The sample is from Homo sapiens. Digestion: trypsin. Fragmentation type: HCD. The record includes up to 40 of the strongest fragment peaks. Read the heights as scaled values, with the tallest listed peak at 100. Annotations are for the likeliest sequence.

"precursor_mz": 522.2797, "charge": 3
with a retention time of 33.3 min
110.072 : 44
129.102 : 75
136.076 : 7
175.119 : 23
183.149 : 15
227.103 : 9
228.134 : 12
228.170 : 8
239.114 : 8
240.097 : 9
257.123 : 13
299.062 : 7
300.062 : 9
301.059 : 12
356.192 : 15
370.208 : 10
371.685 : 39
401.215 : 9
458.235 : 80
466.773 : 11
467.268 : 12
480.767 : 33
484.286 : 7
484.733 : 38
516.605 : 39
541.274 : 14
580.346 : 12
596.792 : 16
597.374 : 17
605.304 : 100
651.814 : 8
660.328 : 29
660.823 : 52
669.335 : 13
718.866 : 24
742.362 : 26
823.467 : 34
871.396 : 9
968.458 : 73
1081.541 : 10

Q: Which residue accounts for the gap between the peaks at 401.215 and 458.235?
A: The observed gap, 57.020, agrees with the residue mass of glycine (G), 57.021.

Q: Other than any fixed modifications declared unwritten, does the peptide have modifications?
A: No modification to report.

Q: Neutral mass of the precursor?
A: The m/z less the proton mass (1.00728), all multiplied by 3, is 1563.817 Da.

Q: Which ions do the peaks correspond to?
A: {"175.119": "y1 +R", "401.215": "y3 +PE", "458.235": "y4 +G", "605.304": "y5 +F", "742.362": "y6 +H", "371.685": "y6++", "968.458": "y8 +PE", "484.733": "y8++", "1081.541": "y9 +L", "541.274": "y9++", "669.335": "y11++ +QQ", "718.866": "y12++ +V", "228.170": "b2 +KV", "484.286": "b4 +QQ", "597.374": "b5 +L", "823.467": "b7 +PE", "480.767": "b8++ +H", "596.792": "y10-NH3++", "660.328": "y11-H2O++", "660.823": "y11-NH3++", "580.346": "b5-NH3", "516.605": "precursor-NH3+++", "227.103": "int PE", "228.134": "int VQ", "257.123": "int QQ", "356.192": "int VQQ", "370.208": "int QQL", "110.072": "Imm-H"}

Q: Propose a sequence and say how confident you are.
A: KVQQLPEHFGPER
Match probability: 0.99
Runners-up: none found

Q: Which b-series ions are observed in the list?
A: b2, b4, b5, b7 and b8.

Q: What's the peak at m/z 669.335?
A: The peak at m/z 669.335 is assigned to y11++, which represents the last 11 residues (QQLPEHFGPER), charge 2+.

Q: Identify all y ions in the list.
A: y1, y3, y4, y5, y6, y8, y9, y11 and y12.